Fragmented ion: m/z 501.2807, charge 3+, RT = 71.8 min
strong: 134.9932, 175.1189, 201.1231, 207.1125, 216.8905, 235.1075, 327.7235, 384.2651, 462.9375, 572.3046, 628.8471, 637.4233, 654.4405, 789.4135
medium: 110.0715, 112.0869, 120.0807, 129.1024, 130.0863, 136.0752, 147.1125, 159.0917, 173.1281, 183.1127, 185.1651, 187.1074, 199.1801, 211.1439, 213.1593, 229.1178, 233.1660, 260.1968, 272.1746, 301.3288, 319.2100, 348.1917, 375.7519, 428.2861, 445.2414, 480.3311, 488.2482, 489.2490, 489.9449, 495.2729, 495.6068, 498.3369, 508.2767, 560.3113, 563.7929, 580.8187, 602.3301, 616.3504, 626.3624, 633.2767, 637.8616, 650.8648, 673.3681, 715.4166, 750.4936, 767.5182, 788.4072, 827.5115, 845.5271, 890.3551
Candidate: DLIQRLICSRER
Estimated confidence: 90%
Next best: none found
Modifications: none
Formula: C62H112N22O19S
Monoisotopic mass: 1500.8195 Da
Precursor error: +0.5 ppm
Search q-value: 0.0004
Protein match: Serine/threonine-protein kinase MRCK beta (Cdc42bpb, Q7TT50)
Location: 315-326
Species: Mus musculus
Precursor neutral mass: 1500.820 Da
Stretches of unproven order: Q4-R5, L6-E11
Ion assignments: 112.0869 = immonium R-NH3 | 175.1189 = y1 | 201.1231 = a2 | 229.1178 = b2 | 462.9375 = y11³⁺ | 495.2729 = prec-H2O³⁺ | 495.6068 = prec-NH3³⁺ | 508.2767 = y8-NH3²⁺ | 572.3046 = y9-NH3²⁺ | 580.8187 = y9²⁺ | 626.3624 = b5 | 628.8471 = y10-NH3²⁺ | 633.2767 = y5-NH3
Probably mixed in: SFLPLLRR [z=2] - 235.1075 = b2 | 348.1917 = b3 | 445.2414 = b4 | 654.4405 = y5 | 827.5115 = b7

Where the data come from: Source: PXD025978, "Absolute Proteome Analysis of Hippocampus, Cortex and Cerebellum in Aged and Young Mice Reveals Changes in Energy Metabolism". The sample was obtained from Mus musculus. Recorded for this sample: strain: C57BL/10J; extract: SDS lysate, MED FASP LysC and trypsin digest. The digestion used trypsin. Tandem mass spectra were obtained on Q Exactive HF by means of HCD fragmentation.